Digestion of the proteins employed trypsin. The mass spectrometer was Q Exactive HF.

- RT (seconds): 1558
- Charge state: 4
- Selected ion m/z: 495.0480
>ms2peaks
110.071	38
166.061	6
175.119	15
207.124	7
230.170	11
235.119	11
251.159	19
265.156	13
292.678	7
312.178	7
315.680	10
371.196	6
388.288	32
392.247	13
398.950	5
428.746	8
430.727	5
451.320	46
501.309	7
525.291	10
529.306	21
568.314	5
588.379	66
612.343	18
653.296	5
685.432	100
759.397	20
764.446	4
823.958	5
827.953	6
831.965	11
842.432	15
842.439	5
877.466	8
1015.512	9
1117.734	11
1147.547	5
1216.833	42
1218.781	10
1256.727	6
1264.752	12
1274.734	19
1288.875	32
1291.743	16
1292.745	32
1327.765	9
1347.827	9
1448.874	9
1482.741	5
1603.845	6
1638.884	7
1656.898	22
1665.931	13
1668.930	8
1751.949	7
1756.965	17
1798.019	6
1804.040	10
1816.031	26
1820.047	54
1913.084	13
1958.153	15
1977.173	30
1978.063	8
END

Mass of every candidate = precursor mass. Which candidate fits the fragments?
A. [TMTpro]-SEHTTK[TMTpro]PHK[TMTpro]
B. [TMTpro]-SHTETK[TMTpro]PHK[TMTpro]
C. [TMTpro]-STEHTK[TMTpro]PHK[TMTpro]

Choose B, [TMTpro]-SHTETK[TMTpro]PHK[TMTpro]. Matched fragment ions of the b and y series: 10 for A, 14 for B and 10 for C.

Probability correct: 99%
Marked peaks: y3 685.432, y2 588.379, y1 451.320, immonium H 110.071, b6 1292.745, precursor 1977.173, b2 529.306, b4 759.397, b6-H2O 1274.734, b3-H2O 612.343, b5-H2O 842.432, b2++ 265.156, b1 392.247, a6 1264.752, int(PH) 235.119, y4 1117.734, b3++ 315.680, y5 1218.781, y6 1347.827, y7 1448.874, int(PH-CO) 207.124, a2 501.309, b4-H2O++ 371.196, b5++ 430.727, int(TETK[TMTpro]) 764.446